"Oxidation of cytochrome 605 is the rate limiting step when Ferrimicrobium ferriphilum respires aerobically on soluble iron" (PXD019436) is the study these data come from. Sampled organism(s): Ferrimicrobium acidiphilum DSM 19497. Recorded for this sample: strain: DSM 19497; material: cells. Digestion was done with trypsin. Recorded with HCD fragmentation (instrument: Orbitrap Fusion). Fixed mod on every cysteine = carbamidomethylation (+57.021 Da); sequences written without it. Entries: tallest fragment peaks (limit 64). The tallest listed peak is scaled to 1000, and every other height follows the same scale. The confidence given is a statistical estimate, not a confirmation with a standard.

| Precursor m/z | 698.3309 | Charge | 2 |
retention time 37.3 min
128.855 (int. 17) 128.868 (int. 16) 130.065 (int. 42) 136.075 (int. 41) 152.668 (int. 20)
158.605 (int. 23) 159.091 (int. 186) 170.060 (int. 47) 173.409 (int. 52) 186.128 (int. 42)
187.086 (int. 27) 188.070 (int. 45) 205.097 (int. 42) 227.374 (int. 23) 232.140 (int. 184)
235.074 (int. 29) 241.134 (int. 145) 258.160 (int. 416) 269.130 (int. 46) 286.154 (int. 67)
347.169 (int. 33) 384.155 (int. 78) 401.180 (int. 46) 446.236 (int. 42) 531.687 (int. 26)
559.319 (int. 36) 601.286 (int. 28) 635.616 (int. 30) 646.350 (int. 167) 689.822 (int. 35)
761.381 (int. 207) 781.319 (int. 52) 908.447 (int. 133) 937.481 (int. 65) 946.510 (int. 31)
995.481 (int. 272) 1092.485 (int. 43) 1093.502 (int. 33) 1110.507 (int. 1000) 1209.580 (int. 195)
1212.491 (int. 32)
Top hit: WVDSFDSLVDGR, probability 99%
Modified residues: none | Precursor error: +0.4 ppm | Share of listed intensity explained: 75% | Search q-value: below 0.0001 | Source protein: Pyruvate dehydrogenase E1 component (aceE, A0A0D8FY29) | Species: Ferrimicrobium acidiphilum | Observed mass: 1394.647 Da | Specificity: one end was not made by the enzyme | Order not shown by the fragments: G11-R12
Explained peaks: [(159.09, "imm W"), (232.14, "y2"), (258.16, "a2"), (286.15, "b2"), (347.17, "y3"), (401.18, "b3"), (446.24, "y4"), (559.32, "y5"), (646.35, "y6"), (689.82, "parent-NH3^2"), (761.38, "y7"), (908.45, "y8"), (995.48, "y9"), (1092.49, "y10-H2O"), (1110.51, "y10"), (1209.58, "y11")]